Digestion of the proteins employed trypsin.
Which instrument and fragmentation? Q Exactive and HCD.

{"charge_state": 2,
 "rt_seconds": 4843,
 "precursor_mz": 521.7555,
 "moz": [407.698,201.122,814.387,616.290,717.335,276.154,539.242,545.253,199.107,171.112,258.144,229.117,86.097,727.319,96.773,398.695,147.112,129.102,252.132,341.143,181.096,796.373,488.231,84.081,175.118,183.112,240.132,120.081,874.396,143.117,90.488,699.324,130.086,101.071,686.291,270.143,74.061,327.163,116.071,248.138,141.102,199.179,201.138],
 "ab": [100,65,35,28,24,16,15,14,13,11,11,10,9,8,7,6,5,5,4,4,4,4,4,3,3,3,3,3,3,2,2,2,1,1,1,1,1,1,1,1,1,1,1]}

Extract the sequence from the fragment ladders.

A precursor at m/z 521.7555 with charge 2+ means a neutral mass of 1041.496 Da.

y ions, from the C-terminus, starting at water plus a proton (19.018):
y1 147.112: +128.094 = K
y2 276.154: +129.042 = E
y4 488.231: +212.077 = a gap that could be D + P
y5 545.253: +57.022 = G
y6 616.290: +71.037 = A
y7 717.335: +101.045 = T
y8 814.387: +97.052 = P
Remaining mass between the last y ion and MH+: 228.12 = a gap that could be D + L/I, or E + V

Putting the steps together: (228.12 Da)PTAG(212.077 Da)EK. This is not a full sequence.

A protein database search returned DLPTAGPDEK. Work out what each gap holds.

228.12: DL, 228.111 by calculation
212.077: PD, 212.080 by calculation
Total: 1041.498 Da calculated, 1041.496 Da from the precursor.

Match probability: 99%
Assigned peaks:
74.06 → T immonium
84.08 → K-NH3 immonium
86.10 → L/I immonium
129.10 → y1-H2O
130.09 → y1-NH3
147.11 → y1
171.11 → internal PT-CO
181.10 → internal PT-H2O
199.11 → internal PT
201.12 → a2
229.12 → b2
252.13 → internal PTA-H2O
258.14 → y2-H2O
270.14 → internal PTA
276.15 → y2
327.16 → internal PTAG
341.14 → internal AGPD
398.70 → y8-H2O^2+
407.70 → y8^2+
488.23 → y4
539.24 → internal PTAGPD
545.25 → y5
616.29 → y6
699.32 → y7-H2O
717.34 → y7
796.37 → y8-H2O
814.39 → y8